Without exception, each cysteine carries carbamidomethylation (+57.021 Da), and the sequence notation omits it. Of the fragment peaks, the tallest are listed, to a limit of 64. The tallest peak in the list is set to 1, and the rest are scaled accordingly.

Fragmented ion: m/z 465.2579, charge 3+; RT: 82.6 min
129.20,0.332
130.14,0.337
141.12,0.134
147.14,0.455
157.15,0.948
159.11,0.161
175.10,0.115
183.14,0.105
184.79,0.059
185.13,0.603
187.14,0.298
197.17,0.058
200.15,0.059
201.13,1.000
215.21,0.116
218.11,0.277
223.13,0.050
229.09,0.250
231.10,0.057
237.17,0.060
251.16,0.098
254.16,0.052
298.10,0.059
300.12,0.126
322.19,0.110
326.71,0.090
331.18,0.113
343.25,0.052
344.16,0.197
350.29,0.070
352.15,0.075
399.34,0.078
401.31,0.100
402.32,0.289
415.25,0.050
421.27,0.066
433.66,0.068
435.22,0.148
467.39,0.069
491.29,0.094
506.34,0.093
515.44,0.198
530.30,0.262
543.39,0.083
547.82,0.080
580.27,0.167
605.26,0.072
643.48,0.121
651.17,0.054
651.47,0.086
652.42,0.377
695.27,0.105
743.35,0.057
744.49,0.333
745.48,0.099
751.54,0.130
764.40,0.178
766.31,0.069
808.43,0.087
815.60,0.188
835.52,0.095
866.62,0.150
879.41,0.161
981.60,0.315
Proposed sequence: LADLDDVHLALAK
Confidence: 99%
Next best: -
Mods: none
Elemental formula: C62H104N16O20
Monoisotopic mass: 1392.7613 Da
From protein: BRCT domain-containing protein (AB1Y20_016326, A0AB34IFW0)
Taxon: Prymnesium parvum
Stretches of unproven order: L1-A2
Annotated peaks: 129.20 -> y1-H2O, 130.14 -> y1-NH3, 147.14 -> y1, 157.15 -> a2, 185.13 -> b2, 200.15 -> y2-H2O, 201.13 -> y2-NH3, 218.11 -> y2, 300.12 -> b3, 322.19 -> b6 2+, 326.71 -> y6 2+, 331.18 -> y3, 402.32 -> y4, 433.66 -> y8 2+, 491.29 -> y9 2+, 515.44 -> y5, 547.82 -> y10 2+, 605.26 -> y11 2+, 652.42 -> y6, 751.54 -> y7, 866.62 -> y8, 879.41 -> b8, 981.60 -> y9

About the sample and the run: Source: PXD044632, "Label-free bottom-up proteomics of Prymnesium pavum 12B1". The sample under study is from Prymnesium parvum. Experimental condition: strain: 12B1; material: lyophilized cell pellet; extract: tryptic peptides (urea/SDS lysate). The proteins had been digested by trypsin. Peptides were fragmented with HCD and the spectra were recorded on Orbitrap Fusion. Fragment tolerance: 0.5 m/z.